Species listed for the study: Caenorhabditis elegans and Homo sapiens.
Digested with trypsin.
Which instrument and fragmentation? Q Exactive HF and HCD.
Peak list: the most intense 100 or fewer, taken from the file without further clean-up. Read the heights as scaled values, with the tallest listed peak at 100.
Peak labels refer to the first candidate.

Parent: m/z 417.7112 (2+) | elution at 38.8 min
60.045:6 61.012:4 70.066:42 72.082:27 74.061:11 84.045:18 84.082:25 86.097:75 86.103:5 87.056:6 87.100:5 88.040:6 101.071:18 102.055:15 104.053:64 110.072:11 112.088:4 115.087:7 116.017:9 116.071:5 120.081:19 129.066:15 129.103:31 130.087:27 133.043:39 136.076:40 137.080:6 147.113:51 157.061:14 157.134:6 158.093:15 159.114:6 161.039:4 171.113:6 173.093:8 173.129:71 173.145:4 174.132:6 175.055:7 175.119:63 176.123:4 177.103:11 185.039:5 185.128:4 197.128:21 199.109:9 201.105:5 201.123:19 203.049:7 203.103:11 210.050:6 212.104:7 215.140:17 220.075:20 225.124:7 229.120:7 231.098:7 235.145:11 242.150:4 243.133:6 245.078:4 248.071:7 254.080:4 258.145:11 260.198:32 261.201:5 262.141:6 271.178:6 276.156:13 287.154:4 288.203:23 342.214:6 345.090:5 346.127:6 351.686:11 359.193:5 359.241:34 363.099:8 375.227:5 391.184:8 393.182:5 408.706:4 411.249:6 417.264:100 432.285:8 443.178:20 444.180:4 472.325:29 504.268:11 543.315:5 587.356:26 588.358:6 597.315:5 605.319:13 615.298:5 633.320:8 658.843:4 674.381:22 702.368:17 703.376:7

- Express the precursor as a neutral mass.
  It is 833.408 Da, since (m/z − 1.00728) × 2 gives that value.

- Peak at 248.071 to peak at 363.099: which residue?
  The residue matching the gap of 115.028 is aspartate (D), residue mass 115.027.

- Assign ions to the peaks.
  imm(S) 60.045, imm(L/I) 86.097, imm(L/I) isotope 87.100, imm(D) 88.040, imm(R-NH3) 112.088, a1 133.043, y1-NH3 158.093, y1 175.119, y1 isotope 176.123, a2 220.075, b2 248.071, y2-NH3 271.178, y2 288.203, y3-NH3 342.214, b3-H2O 345.090, y3 359.241, b3 363.099, precursor-H2O(2+) 408.706, y4 472.325, y5 587.356, y5 isotope 588.358, y6 674.381

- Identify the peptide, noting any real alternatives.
  C[Carbamidomethyl]SDIALR (99%)

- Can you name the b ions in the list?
  b2 and b3.

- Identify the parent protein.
  long-chain-fatty-acid--CoA ligase (acs-4, Q20121, Caenorhabditis elegans), residues 512 to 518.

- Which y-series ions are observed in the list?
  y1, y2, y3, y4, y5 and y6.

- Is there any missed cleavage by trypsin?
  It has none.